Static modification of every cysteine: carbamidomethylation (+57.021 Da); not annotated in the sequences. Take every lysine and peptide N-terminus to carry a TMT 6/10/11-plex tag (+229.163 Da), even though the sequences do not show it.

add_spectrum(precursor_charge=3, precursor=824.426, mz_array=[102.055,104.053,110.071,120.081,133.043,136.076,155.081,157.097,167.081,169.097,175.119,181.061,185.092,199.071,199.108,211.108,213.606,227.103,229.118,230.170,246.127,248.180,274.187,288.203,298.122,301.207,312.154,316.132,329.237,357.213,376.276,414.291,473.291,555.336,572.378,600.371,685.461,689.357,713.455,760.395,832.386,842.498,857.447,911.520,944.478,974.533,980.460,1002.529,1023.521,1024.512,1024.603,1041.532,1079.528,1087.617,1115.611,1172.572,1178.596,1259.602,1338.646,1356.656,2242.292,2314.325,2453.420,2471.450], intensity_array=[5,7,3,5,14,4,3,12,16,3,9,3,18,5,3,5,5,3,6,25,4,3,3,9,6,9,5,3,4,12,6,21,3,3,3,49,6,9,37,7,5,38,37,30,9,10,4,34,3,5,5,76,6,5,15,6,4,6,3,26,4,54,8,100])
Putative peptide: AIWIECLPSMPSPAGSQELR - high, 99%
Modifications: only the fixed ones | Formula: C106[13C]4H176N27[15N]O32S2 | Monoisotopic mass: 2470.2551 Da | Order taken from the database: G15-E18
Assignments: 175.119 [y1], 288.203 [y2], 689.357 [y6], 760.395 [y7], 857.447 [y8], 944.478 [y9], 1041.532 [y10], 1172.572 [y11], 1259.602 [y12], 1356.656 [y13], 301.207 [b1], 414.291 [b2], 600.371 [b3], 713.455 [b4], 842.498 [b5], 1002.529 [b6], 1115.611 [b7], 1023.521 [y10-H2O], 1024.512 [y10-NH3], 1338.646 [y13-H2O], 572.378 [a3], 685.461 [a4], 974.533 [a6], 1087.617 [a7], 157.097 [internal-PS-CO], 167.081 [internal-PS-H2O], 169.097 [internal-PA], 185.092 [internal-PS], 298.122 [internal-PSM-H2O], 316.132 [internal-PSM], 102.055 [imm. E], 104.053 [imm. M], 133.043 [imm. C(cam)], 230.170 [tag ion]

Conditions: Species sampled: Homo sapiens. Recorded for this sample: material: esophageal biopsy; multiplexed: Barrett's esophagus, paired adjacent normal and non-Barrett's control biopsies. The digest was prepared with trypsin. The data come from Q Exactive HF-X. Fragments with a clear isotope pattern were recalculated as singly charged ions.